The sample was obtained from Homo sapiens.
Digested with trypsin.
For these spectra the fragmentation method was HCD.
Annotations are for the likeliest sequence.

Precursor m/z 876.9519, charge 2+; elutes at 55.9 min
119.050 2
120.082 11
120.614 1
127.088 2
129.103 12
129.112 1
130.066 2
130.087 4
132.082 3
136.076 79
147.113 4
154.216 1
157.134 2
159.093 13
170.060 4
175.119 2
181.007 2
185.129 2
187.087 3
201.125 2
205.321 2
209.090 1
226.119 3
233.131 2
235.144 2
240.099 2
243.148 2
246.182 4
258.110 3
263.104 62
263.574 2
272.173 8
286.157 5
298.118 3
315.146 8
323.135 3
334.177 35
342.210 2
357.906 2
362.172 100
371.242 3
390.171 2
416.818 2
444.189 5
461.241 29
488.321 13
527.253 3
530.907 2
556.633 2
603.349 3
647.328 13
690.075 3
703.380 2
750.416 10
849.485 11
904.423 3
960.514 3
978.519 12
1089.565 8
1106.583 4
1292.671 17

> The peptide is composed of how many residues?
The peptide has 14 residues.

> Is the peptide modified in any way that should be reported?
Affirmative: acetylation on the N-terminus.

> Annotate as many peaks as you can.
y(1) +K 147.113, y(2) +V 246.182, y(4) +NK 488.321, y(5) +D 603.349, y(6) +F 750.416, y(7) +V 849.485, y(9) +QE 1106.583, y(10) +W 1292.671, b(2) +(ac)-GY 263.104, b(3) +V 362.172, b(4) +V 461.241, b(5) +W 647.328, b(7) +QE 904.423, y(1)-H2O 129.103, y(1)-NH3 130.087, y(8)-H2O 960.514, y(9)-NH3 1089.565, a(3) 334.177, int. QE-H2O 240.099, int. NK 243.148, int. QE 258.110, int. VW 286.157, int. WQ 315.146, int. WQE 444.189, imm F 120.082, imm Y 136.076, imm W 159.093

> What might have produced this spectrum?
- (ac)-GYVVWQEVFDNKVK (99%)

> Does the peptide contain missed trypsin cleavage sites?
Yes, 1; the enzyme did not cut after K12.